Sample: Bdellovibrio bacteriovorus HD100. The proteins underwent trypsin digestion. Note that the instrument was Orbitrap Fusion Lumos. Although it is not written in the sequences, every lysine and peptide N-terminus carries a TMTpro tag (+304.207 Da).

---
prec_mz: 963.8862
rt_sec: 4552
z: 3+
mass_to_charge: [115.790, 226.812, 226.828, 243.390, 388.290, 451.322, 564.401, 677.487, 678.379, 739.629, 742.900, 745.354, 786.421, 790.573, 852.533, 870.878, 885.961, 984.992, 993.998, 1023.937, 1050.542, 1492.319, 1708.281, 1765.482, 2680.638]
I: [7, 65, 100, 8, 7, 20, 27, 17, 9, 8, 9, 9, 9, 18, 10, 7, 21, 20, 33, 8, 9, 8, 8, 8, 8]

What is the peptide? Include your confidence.
EKTEMQESAQSEILILK [confident, 99%]

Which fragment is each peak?
451.322 = y1, 564.401 = y2, 677.487 = y3, 678.379 = b6 2+, 742.900 = b7 2+, 786.421 = b8 2+, 790.573 = y4, 885.961 = b10 2+, 984.992 = b12-H2O 2+, 993.998 = b12 2+, 1050.542 = b13 2+

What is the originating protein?
Uncharacterized protein (Bd0739, Q6MPV1), residues 309 to 325.

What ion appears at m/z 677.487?
At m/z 677.487 the ion is y3, which denotes the last 3 residues (ILK), charge 1+.